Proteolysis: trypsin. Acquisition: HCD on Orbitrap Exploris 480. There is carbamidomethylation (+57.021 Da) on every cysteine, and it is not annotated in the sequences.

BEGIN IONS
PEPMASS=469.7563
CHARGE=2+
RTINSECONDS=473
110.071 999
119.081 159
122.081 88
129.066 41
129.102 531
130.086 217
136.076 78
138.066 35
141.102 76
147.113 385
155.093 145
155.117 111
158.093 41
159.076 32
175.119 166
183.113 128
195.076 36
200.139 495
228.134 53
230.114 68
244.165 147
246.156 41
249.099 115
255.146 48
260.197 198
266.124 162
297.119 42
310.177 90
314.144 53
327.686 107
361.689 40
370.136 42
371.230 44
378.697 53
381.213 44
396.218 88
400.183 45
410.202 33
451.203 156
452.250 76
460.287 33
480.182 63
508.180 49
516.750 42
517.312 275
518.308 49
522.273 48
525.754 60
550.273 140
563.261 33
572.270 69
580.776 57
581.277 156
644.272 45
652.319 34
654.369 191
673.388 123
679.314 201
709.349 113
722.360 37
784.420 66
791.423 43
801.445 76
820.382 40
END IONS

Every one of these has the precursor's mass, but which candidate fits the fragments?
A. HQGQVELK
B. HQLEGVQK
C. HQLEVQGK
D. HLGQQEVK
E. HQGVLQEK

Final answer: A, HQGQVELK.

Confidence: 99%
What each peak is:
* 110.07 = immonium H
* 129.10 = y1-H2O
* 147.11 = y1
* 130.09 = y1-NH3
* 679.31 = b6
* 260.20 = y2
* 266.12 = b2
* 451.20 = b4
* 550.27 = b5
* 673.39 = y6
* 249.10 = b2-NH3
* 801.45 = y7
* 784.42 = y7-NH3
* 314.14 = int QGQ
* 371.23 = y3-H2O